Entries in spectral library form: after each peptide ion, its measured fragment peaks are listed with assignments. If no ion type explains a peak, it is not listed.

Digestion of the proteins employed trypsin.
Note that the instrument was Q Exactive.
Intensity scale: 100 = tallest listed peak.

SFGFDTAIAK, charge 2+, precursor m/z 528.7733
mz:822.438 ab:17.4 y_8+
mz:765.414 ab:1.5 y_7+
mz:618.344 ab:4.7 y_6+
mz:503.317 ab:5.2 y_5+
mz:421.171 ab:2.7 internal GFDT
mz:402.271 ab:3.9 y_4+
mz:331.234 ab:6.3 y_3+
mz:320.124 ab:3.6 internal GFD
mz:292.128 ab:4.2 b_3+
mz:288.119 ab:3.2 internal DTA
mz:270.107 ab:3.5 internal DTA-H2O
mz:235.108 ab:8.2 b_2+
mz:218.150 ab:8.9 y_2+
mz:217.082 ab:3.8 internal DT
mz:207.113 ab:100.0 a_2+
mz:205.098 ab:6.6 internal FG
mz:201.124 ab:1.6 y_2-NH3+
mz:199.072 ab:1.7 internal DT-H2O
mz:185.130 ab:4.0 internal AI
mz:177.102 ab:5.5 internal FG-CO
mz:173.092 ab:2.7 internal TA
mz:157.134 ab:5.3 internal AI-CO
mz:147.113 ab:9.3 y_1+
mz:130.087 ab:4.5 y_1-NH3+
mz:129.102 ab:6.7 y_1-H2O+
mz:120.081 ab:46.7 immonium F
Estimated probability: 99%

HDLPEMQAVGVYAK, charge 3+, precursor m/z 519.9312
mz:922.408 ab:7.9 b_8+
mz:851.371 ab:6.4 b_7+
mz:835.469 ab:8.5 y_8+
mz:818.443 ab:13.6 y_8-NH3+
mz:723.313 ab:17.6 b_6+
mz:707.409 ab:31.4 y_7+
mz:636.371 ab:30.7 y_6+
mz:592.274 ab:100.0 b_5+
mz:564.276 ab:8.4 a_5+
mz:537.303 ab:33.9 y_5+
mz:381.214 ab:26.7 y_3+
mz:366.178 ab:43.7 b_3+
mz:356.195 ab:10.9 internal QAVG
mz:348.167 ab:25.6 b_3-H2O+
mz:327.203 ab:14.7 internal AVGV
mz:320.160 ab:12.4 internal GVY
mz:253.093 ab:26.7 b_2+
mz:218.150 ab:14.0 y_2+
mz:147.113 ab:18.9 y_1+
mz:136.076 ab:34.0 immonium Y
mz:130.087 ab:8.2 y_1-NH3+
mz:129.102 ab:34.2 y_1-H2O+
Estimated probability: 99%

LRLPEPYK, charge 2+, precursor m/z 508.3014
mz:1015.595 ab:33.4 p+
mz:869.490 ab:14.4 b_7+
mz:841.496 ab:25.6 a_7+
mz:746.417 ab:4.0 y_6+
mz:609.373 ab:90.2 b_5+
mz:581.376 ab:19.6 a_5+
mz:407.230 ab:12.5 y_3+
mz:383.277 ab:9.6 b_3+
mz:310.176 ab:6.1 y_2+
mz:305.190 ab:3.8 b_5++
mz:270.193 ab:6.8 b_2+
mz:253.166 ab:8.7 b_2-NH3+
mz:147.113 ab:100.0 y_1+
mz:136.076 ab:9.8 immonium Y
mz:130.087 ab:52.4 y_1-NH3+
mz:129.103 ab:75.9 y_1-H2O+
mz:102.055 ab:3.6 immonium E
mz:101.108 ab:4.2 immonium K
mz:86.097 ab:39.8 immonium L/I
mz:84.081 ab:45.1 immonium K-NH3
mz:84.045 ab:3.5 immonium E-H2O
Estimated probability: 99%

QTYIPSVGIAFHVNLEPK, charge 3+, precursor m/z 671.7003
mz:1507.826 ab:27.1 y_14+
mz:1224.676 ab:33.1 y_11+
mz:1054.569 ab:70.9 y_9+
mz:983.532 ab:19.6 y_8+
mz:836.460 ab:35.0 y_7+
mz:828.426 ab:14.1 b_8-H2O+
mz:699.405 ab:38.4 y_6+
mz:612.842 ab:15.3 y_11++
mz:488.253 ab:25.6 b_4-H2O+
mz:393.178 ab:22.2 b_3+
mz:375.167 ab:35.0 b_3-H2O+
mz:355.197 ab:12.0 y_3-H2O+
mz:341.182 ab:20.1 internal PSVG
mz:244.166 ab:100.0 y_2+
mz:226.155 ab:20.8 y_2-H2O+
mz:212.103 ab:27.6 b_2-H2O+
mz:147.113 ab:36.1 y_1+
Estimated probability: 99%

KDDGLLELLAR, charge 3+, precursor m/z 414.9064
mz:642.337 ab:12.2 b_6+
mz:614.345 ab:9.3 a_6+
mz:601.364 ab:74.8 y_5+
mz:583.354 ab:15.0 y_5-H2O+
mz:529.259 ab:49.1 b_5+
mz:511.247 ab:11.6 b_5-H2O+
mz:501.263 ab:15.8 a_5+
mz:472.322 ab:100.0 y_4+
mz:359.240 ab:76.0 y_3+
mz:342.210 ab:9.0 y_3-NH3+
mz:288.080 ab:7.0 internal DDG
mz:246.155 ab:60.7 y_2+
mz:243.133 ab:10.2 internal LE
mz:229.129 ab:16.5 y_2-NH3+
mz:227.174 ab:7.5 internal LL
mz:215.138 ab:13.7 internal LE-CO
mz:199.180 ab:12.8 internal LL-CO
mz:175.118 ab:67.6 y_1+
mz:158.092 ab:14.8 y_1-NH3+
mz:102.054 ab:37.5 immonium E
Estimated probability: 99%